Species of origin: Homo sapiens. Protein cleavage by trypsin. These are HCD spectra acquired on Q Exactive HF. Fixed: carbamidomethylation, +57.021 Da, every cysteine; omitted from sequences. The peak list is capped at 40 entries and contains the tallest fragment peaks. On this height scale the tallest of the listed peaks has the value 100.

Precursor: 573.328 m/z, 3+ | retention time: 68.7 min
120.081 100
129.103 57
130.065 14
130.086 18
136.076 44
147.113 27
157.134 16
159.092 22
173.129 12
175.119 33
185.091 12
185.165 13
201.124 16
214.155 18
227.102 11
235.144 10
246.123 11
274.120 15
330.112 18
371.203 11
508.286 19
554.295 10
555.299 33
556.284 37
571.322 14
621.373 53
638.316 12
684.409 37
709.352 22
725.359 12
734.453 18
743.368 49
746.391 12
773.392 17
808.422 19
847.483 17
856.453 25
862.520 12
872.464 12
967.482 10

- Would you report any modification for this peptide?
  No modifications to list.

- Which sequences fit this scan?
  LVHSALIQLGDSLSHK
Estimated probability: 99%

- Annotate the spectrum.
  {"y1-H2O+": 129.103, "b6+": 621.373, "y7+": 743.368, "y1+": 147.113, "y8+": 856.453, "b5+": 508.286, "b7+": 734.453, "y1-NH3+": 130.086, "y5+": 571.322, "a2+": 185.165, "b8+": 862.520, "y7-H2O+": 725.359, "y3+": 371.203, "y9-NH3+": 967.482, "y5-NH3+": 554.295}

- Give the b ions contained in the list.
  b5, b6, b7 and b8.

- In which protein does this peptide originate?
  Cytoplasmic dynein 2 intermediate chain 1 (DYNC2I1, Q8WVS4), residues 838 to 853.

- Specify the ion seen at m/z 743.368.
  The peak at m/z 743.368 belongs to y7+, i.e. the last 7 residues (GDSLSHK), charge 1+.

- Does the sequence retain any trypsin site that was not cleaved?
  No missed sites.